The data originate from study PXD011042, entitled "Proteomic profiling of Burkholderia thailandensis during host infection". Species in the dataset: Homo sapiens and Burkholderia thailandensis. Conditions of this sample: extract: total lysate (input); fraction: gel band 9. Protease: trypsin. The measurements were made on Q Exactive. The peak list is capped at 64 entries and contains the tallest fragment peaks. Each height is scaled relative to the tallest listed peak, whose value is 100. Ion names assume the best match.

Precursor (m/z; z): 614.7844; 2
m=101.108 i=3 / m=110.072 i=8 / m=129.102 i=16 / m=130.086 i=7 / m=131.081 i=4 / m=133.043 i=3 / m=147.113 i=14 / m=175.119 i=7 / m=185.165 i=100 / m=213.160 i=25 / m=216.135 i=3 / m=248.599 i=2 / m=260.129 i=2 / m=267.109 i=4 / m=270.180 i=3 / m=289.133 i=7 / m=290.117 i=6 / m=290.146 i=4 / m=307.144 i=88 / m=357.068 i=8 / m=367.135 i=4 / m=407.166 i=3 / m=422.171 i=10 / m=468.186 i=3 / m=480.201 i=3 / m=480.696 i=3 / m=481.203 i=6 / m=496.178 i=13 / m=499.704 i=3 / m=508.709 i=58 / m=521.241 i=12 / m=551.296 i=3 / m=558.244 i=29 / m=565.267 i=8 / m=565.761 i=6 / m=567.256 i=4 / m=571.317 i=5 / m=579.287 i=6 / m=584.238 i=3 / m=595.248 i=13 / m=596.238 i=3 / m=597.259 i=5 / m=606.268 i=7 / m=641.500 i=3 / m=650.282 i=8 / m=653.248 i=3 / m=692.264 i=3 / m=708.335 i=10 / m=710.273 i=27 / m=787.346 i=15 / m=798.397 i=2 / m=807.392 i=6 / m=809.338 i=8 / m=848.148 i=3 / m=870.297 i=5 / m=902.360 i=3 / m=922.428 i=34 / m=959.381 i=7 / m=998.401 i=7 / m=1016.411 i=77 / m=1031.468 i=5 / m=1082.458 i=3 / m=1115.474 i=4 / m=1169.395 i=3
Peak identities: y1 +K (147.11), y2 +C[Carbamidomethyl] (307.14), y3 +D (422.17), y4 +V (521.24), y5 +E (650.28), y6 +H (787.35), y7 +D (902.36), y8 +G (959.38), y8++ (480.20), y9 +G (1016.41), y9++ (508.71), y10 +V (1115.47), y10++ (558.24), b2 +LV (213.16), b3 +G (270.18), b6 +GDH (579.29), b6++ (290.15), b7 +E (708.34), b8 +V (807.39), b9 +D (922.43), b10 +C[Carbamidomethyl] (1082.46), y1-H2O (129.10), y1-NH3 (130.09), y2-H2O (289.13), y2-NH3 (290.12), y9-H2O (998.40), y9-H2O++ (499.70), a2 (185.17), a6 (551.30), parent-NH3++ (606.27), HE internal (267.11), GGDH internal (367.14), DHEV internal (481.20), Imm-K (101.11), Imm-H (110.07), Imm-C(cam) (133.04)
Potential peptides:
1) LVGGDHEVDC[Carbamidomethyl]K [high, 99%]
PTMs: carbamidomethylation on C10
Molecular formula: C50H81N15O19S
Theoretical neutral mass: 1227.5554 Da
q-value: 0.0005
Source protein: PhnA family protein (C7S16_3300, A0AAW9CXT3)
Location: 88-98
Species: Burkholderia thailandensis
Precursor neutral mass: 1227.554 Da